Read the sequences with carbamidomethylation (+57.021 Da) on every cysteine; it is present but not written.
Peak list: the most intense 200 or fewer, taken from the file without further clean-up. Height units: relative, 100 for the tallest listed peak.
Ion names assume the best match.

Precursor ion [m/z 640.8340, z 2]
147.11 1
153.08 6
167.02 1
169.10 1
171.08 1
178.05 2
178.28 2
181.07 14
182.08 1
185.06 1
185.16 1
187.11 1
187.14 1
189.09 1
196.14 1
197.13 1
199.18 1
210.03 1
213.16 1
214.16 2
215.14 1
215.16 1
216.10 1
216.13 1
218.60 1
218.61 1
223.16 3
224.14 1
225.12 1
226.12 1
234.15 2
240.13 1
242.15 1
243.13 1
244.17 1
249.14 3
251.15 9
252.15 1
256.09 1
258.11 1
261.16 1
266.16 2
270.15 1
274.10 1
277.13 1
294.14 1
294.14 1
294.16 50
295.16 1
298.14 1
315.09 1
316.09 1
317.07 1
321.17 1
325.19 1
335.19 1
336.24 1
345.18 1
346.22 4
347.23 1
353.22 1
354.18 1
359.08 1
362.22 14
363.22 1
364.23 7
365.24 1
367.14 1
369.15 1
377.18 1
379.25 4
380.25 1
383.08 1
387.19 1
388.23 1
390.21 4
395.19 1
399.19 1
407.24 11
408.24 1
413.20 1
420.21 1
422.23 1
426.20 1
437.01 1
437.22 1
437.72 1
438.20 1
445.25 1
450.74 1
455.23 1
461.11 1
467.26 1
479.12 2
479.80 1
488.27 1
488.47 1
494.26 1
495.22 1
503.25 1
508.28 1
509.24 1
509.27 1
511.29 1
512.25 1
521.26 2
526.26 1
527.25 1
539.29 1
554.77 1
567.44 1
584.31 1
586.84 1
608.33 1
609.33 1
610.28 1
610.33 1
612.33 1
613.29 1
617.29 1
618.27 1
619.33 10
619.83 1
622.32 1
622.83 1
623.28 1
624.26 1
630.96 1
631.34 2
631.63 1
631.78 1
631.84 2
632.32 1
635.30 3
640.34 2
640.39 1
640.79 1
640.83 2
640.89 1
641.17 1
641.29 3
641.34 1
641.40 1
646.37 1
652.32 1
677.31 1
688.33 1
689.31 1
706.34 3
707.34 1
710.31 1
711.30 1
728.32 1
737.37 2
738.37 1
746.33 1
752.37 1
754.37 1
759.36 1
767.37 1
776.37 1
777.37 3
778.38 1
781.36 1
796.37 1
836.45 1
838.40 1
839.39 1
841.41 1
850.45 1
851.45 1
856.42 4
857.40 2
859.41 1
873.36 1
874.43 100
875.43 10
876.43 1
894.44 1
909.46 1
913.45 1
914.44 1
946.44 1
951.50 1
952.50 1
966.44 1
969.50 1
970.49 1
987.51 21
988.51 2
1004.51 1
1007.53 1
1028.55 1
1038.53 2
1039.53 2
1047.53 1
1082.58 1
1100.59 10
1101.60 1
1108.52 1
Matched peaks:
mz,ion
147.11,y1+
153.08,a1+
169.10,internal-PA
181.07,b1+
182.08,b1+ isotope
216.10,internal-NT
216.13,y2-H2O+
234.15,y2+
240.13,internal-PAA
256.09,internal-GES-H2O
266.16,a2+
274.10,internal-GES
294.16,b2+
295.16,b2+ isotope
345.18,y3-H2O+
353.22,internal-IPAA
354.18,internal-PAAN
379.25,a3+
380.25,a3+ isotope
407.24,b3+
408.24,b3+ isotope
420.21,y4+
422.23,b8-H2O++
437.72,y9++
450.74,b9-H2O++
455.23,internal-PAANT
503.25,y5-H2O+
512.25,internal-PAANTG
521.26,y5+
617.29,y6-H2O+
618.27,y6-NH3+
632.32,prec-NH3++
635.30,y6+
640.83,prec++
646.37,b6+
688.33,y7-H2O+
689.31,y7-NH3+
706.34,y7+
707.34,y7+ isotope
759.36,y8-H2O+
777.37,y8+
778.38,y8+ isotope
856.42,y9-H2O+
857.40,y9-NH3+
874.43,y9+
875.43,y9+ isotope
876.43,y9+ 2nd isotope
969.50,y10-H2O+
970.49,y10-NH3+
987.51,y10+
988.51,y10+ isotope
1047.53,b10+
1082.58,y11-H2O+
1100.59,y11+
1101.60,y11+ isotope
First choice: (carb)-HLIPAANTGESK (probable, 85%)
Chemical formula: C54H89N17O19
Monoisotopic mass: 1279.6521 Da
Intensity explained: 68%
Observed mass: 1279.653 Da

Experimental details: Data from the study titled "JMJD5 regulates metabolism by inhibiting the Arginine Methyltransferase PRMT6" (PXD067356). Species in the dataset: Homo sapiens and Mus musculus. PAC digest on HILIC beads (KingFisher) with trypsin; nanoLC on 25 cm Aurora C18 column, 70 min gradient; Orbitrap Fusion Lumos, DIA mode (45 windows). Sample details: genotype: JMJD5 catalytically dead mutant. For digestion, trypsin was used. The spectra come from Orbitrap Fusion Lumos, and fragmentation was by HCD.